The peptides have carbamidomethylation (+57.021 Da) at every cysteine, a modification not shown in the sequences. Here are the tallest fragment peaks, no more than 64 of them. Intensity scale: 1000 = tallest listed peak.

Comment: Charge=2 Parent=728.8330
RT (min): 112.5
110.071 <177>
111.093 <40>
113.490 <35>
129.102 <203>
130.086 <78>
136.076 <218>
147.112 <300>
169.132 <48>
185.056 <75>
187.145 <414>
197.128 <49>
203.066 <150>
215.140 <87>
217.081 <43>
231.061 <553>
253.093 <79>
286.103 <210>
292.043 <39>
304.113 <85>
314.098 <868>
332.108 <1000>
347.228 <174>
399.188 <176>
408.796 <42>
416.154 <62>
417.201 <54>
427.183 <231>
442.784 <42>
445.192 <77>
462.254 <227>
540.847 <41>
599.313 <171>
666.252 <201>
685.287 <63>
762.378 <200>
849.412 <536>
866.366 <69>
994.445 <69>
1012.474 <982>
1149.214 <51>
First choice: DDTIYSYHDSIK 99%
Mods: none | Molecular formula: C64H93N15O24 | Theoretical neutral mass: 1455.6518 Da | Neutral mass: 1455.651 Da
Fragment assignments: 147.11: y1 | 347.23: y3 | 462.25: y4 | 599.31: y5 | 762.38: y6 | 849.41: y7 | 1012.47: y8 | 231.06: b2 | 332.11: b3 | 445.19: b4 | 129.10: y1-H2O | 130.09: y1-NH3 | 314.10: b3-H2O | 427.18: b4-H2O | 203.07: a2 | 304.11: a3 | 417.20: a4 | 187.15: internal-TI-CO | 197.13: internal-TI-H2O | 215.14: internal-TI | 217.08: internal-DT | 253.09: internal-HD | 416.15: internal-YHD | 110.07: imm H | 136.08: imm Y

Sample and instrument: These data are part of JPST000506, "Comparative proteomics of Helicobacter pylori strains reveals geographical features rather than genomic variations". Recorded for this sample: organism: Helicobacter pylori. Protein cleavage by trypsin.